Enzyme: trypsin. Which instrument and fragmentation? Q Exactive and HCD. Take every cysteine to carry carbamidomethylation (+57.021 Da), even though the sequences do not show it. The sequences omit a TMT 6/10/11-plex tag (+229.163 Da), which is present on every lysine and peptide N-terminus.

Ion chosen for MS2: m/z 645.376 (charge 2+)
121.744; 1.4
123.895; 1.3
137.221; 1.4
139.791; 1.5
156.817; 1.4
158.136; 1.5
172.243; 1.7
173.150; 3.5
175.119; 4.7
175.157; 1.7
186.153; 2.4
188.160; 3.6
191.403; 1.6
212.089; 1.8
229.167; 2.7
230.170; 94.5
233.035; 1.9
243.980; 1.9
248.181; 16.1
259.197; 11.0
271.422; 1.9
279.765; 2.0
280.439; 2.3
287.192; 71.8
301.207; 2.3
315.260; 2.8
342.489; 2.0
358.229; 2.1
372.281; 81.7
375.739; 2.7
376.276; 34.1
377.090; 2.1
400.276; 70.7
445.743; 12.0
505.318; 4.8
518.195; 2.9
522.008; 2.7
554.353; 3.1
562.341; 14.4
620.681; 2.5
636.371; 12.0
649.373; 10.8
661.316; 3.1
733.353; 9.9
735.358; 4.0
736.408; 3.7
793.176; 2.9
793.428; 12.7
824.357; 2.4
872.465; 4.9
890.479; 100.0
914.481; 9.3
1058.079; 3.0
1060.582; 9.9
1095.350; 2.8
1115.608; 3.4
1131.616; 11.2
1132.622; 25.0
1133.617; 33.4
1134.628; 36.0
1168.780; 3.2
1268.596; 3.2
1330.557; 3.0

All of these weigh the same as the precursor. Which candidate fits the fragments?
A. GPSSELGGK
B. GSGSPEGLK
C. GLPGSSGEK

C = GLPGSSGEK.

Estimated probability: 99%
Peak annotations: intact tag at 230.170 | a1+ at 259.197 | b1+ at 287.192 | a2+ at 372.281 | y1+ at 376.276 | b2+ at 400.276 | y7++ at 445.743 | y2+ at 505.318 | b4+ at 554.353 | y3+ at 562.341 | precursor-H2O++ at 636.371 | y4+ at 649.373 | y5+ at 736.408 | y6+ at 793.428 | y7-H2O+ at 872.465 | y7+ at 890.479 | b8+ at 914.481